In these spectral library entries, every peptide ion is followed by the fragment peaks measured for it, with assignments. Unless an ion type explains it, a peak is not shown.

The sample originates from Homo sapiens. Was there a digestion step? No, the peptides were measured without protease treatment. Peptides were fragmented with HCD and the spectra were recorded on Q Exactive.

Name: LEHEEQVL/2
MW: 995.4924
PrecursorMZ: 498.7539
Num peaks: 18
72.082 86 immonium V
84.045 14 immonium E-H2O
86.097 100 immonium L/I
101.071 11 immonium Q
102.055 13 immonium E
110.072 14 immonium H
132.102 53 y(1)
215.139 7 a(2)
231.171 8 y(2)
243.134 6 b(2)
267.108 5 int(EH)
380.193 6 b(3)
383.672 8 b(6)++
509.238 7 b(4)
524.209 4 int(HEEQ)
638.275 9 b(5)
766.336 45 b(6)
865.404 13 b(7)
Confidence: very high

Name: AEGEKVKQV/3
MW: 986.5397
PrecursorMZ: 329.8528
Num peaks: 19
72.082 97 immonium V
84.045 33 immonium E-H2O
84.081 46 immonium K-NH3
101.071 19 immonium Q
102.055 66 immonium E
118.087 20 y(1)
173.092 100 a(2)
201.087 41 b(2)
228.134 14 y(2)-H2O
229.118 14 y(2)-NH3
246.145 10 y(2)
301.205 7 y(5)++
374.240 12 y(3)
385.727 9 y(7)-NH3++
414.237 11 int(GEKV)
449.751 19 y(8)-H2O++
458.763 15 y(8)++
473.311 9 y(4)
601.404 11 y(5)
Confidence: very high

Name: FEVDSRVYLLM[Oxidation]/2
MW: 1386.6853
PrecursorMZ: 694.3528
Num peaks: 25
102.055 7 immonium E
120.081 55 immonium F
136.076 10 immonium Y
166.053 100 y(1)
215.139 10 y(2)-CH4SO
229.118 4 int(EV)
249.123 54 a(2)
277.118 59 b(2)
279.137 54 y(2)
392.222 8 y(3)
555.284 7 y(4)
662.352 5 p-CH4SO++
734.344 8 b(6)
897.489 15 y(7)
948.517 7 y(8)-CH4SO
968.483 6 a(8)
996.479 25 b(8)
1012.514 29 y(8)
1047.582 12 y(9)-CH4SO
1081.568 13 a(9)
1109.566 55 b(9)
1111.582 48 y(9)
1194.656 12 a(10)
1222.651 45 b(10)
1240.623 4 y(10)
Confidence: very high

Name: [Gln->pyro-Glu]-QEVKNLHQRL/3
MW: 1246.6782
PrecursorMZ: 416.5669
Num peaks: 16
102.055 36 immonium E
110.072 100 immonium H
132.102 57 y(1)
213.087 18 a(2)
241.082 16 b(2)
277.164 42 y(4)++
336.543 28 y(8)+++
390.728 35 y(6)++
410.891 49 p-NH3+++
446.263 20 y(7)-NH3++
454.775 85 y(7)++
504.310 36 y(8)++
553.321 74 y(4)
582.285 28 b(5)
695.369 20 b(6)
780.447 19 y(6)
Confidence: very high